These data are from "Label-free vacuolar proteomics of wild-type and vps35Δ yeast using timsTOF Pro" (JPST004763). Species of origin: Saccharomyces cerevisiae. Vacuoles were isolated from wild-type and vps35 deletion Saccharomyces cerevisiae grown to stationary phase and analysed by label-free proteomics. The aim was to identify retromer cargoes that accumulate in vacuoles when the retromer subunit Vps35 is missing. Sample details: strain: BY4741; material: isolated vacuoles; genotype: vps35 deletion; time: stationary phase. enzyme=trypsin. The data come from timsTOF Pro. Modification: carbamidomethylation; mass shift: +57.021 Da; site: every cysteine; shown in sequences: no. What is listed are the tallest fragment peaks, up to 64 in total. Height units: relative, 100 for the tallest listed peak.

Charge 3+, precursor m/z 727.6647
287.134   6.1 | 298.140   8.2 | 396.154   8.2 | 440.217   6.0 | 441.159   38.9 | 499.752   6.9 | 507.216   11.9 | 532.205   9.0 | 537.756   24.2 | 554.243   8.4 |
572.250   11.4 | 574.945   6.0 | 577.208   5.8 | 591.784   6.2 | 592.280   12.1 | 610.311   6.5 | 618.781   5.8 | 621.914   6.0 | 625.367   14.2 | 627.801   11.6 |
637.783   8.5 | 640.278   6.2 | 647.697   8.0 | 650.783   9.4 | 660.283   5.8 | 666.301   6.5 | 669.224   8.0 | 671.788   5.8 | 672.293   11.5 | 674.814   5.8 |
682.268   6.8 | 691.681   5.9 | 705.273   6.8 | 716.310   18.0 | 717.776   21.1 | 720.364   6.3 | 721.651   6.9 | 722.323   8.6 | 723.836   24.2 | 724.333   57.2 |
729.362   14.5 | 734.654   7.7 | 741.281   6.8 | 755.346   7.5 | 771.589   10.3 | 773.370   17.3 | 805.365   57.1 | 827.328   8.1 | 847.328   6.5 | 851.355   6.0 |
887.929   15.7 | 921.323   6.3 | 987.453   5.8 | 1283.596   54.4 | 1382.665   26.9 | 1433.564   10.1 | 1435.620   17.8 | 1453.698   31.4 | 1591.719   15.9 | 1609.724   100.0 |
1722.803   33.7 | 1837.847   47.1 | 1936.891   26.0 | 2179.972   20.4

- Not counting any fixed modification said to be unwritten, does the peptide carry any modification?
  Yes, the peptide carries oxidation on M11.

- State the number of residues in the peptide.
  18 residues.

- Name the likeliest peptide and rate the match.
  EDVDLYYTGEM[Oxidation]SHHEVLK
Estimated probability: 0.99

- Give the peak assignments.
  {"625.367": "y(5)+", "591.784": "y(10)++", "1283.596": "y(11)+ +T", "723.836": "y(12)++ +Y", "1609.724": "y(13)+ +Y", "805.365": "y(13)++", "1722.803": "y(14)+ +L", "1837.847": "y(15)+ +D", "1936.891": "y(16)+ +V", "572.250": "b(5)+", "847.328": "b(14)++", "1382.665": "y(12)-CH4SO+", "1591.719": "y(13)-H2O+", "773.370": "y(13)-CH4SO++", "441.159": "b(4)-H2O+", "554.243": "b(5)-H2O+", "721.651": "precursor-H2O+++", "440.217": "internal LYY"}

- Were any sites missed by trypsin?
  None were missed.

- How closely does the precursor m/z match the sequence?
  The theoretical value, m/z 727.6650, yields a relative error of -0.4 ppm.

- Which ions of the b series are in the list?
  b5 and b14.